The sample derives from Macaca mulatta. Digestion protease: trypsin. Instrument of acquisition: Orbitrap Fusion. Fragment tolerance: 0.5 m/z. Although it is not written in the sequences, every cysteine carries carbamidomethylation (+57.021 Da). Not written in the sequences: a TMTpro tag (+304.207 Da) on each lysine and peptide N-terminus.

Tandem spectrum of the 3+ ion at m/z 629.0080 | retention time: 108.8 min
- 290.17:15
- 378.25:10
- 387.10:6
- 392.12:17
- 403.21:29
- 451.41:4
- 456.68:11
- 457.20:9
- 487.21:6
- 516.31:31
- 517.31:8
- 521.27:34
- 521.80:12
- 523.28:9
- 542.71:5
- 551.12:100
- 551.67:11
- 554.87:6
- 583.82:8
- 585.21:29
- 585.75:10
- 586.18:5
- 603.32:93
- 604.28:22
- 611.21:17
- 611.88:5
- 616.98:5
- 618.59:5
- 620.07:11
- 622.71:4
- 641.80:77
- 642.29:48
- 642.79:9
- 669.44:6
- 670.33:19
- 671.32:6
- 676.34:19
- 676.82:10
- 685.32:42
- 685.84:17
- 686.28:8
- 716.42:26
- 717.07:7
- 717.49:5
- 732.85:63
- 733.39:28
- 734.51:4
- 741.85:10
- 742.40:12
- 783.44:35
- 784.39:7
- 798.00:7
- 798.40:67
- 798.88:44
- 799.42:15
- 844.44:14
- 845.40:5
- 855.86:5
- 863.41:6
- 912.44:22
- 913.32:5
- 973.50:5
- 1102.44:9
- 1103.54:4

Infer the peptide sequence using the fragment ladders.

The precursor m/z of 629.0080 at charge 3+ translates to a neutral mass of 1884.002 Da.

From a start of water plus a proton (19.018), the y ions read from the C-terminal end:
y2 290.17: +271.15 = maybe D + R; order not shown
y3 403.21: +113.04 = L/I
y4 516.31: +113.10 = L/I
y5 603.32: +87.01 = S
y6 716.42: +113.10 = L/I
y7 844.44: +128.02 = Q
y8 973.50: +129.06 = E
y9 1102.44: +128.94 = E
Taking the last y ion from MH+ leaves 782.57 = an unread stretch

The b series goes from the N-terminus, and its starting value is a proton (1.007):
b2 523.28: +522.27 = maybe A + F, or A + M(+15.99), or M + S, after taking off the terminal +304.21; order not shown
b3 670.33: +147.05 = F
b4 783.44: +113.11 = L/I
b5 912.44: +129.00 = E

Result: [522.27 Da]FLEEQLSLL[271.15 Da], incomplete where a mass is shown. L is written for L/I.

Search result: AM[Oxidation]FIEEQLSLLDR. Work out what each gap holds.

Gap 522.27 -> [TMTpro]-AM[Oxidation] (522.280)
Gap 271.15 -> DR (271.128)
Calculated mass 1883.999 Da; observed 1884.002 Da.

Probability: 99%
Fragment annotation: 290.17 is y2 | 403.21 is y3 | 516.31 is y4 | 603.32 is y5 | 716.42 is y6 | 844.44 is y7 | 973.50 is y8 | 487.21 is y8++ | 1102.44 is y9 | 551.67 is y9++ | 523.28 is b2 | 670.33 is b3 | 783.44 is b4 | 912.44 is b5 | 521.27 is b6++ | 585.21 is b7++ | 641.80 is b8++ | 685.32 is b9++ | 741.85 is b10++ | 798.40 is b11++ | 855.86 is b12++ | 676.34 is b9-H2O++ | 732.85 is b10-H2O++ | 517.31 is y4 iso1 | 604.28 is y5 iso1 | 671.32 is b3 iso1 | 784.39 is b4 iso1 | 845.40 is y7 iso1 | 913.32 is b5 iso1 | 1103.54 is y9 iso1